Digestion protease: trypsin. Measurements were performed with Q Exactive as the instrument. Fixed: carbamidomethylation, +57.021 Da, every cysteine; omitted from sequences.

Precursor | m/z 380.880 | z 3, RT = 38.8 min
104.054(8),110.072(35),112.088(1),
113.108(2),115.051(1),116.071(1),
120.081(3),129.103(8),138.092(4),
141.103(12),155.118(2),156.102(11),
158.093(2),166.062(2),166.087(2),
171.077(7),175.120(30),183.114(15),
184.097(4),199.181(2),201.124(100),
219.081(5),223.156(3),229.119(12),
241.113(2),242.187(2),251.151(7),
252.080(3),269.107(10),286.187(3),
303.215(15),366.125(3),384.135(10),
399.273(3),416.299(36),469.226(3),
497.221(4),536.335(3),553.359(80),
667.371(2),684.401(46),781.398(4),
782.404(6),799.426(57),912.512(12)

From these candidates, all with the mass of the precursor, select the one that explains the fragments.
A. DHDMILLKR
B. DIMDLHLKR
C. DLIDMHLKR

The peptide is DLIDMHLKR (C). Ion matches (b and y): 3 for A, 6 for B and 8 for C.

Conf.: secure
Fragment ions: 104.05 [imm M] | 110.07 [imm H] | 112.09 [imm R-NH3] | 158.09 [y1-NH3] | 175.12 [y1] | 201.12 [a2] | 223.16 [int. HL-CO] | 229.12 [b2] | 241.11 [int. MH-CO] | 242.19 [int. LK] | 251.15 [int. HL] | 269.11 [int. MH] | 286.19 [y2-NH3] | 303.22 [y2] | 384.14 [int. DMH] | 399.27 [y3-NH3] | 416.30 [y3] | 497.22 [int. IDMH] | 536.34 [y4-NH3] | 553.36 [y4] | 667.37 [y5-NH3] | 684.40 [y5] | 782.40 [y6-NH3] | 799.43 [y6] | 912.51 [y7]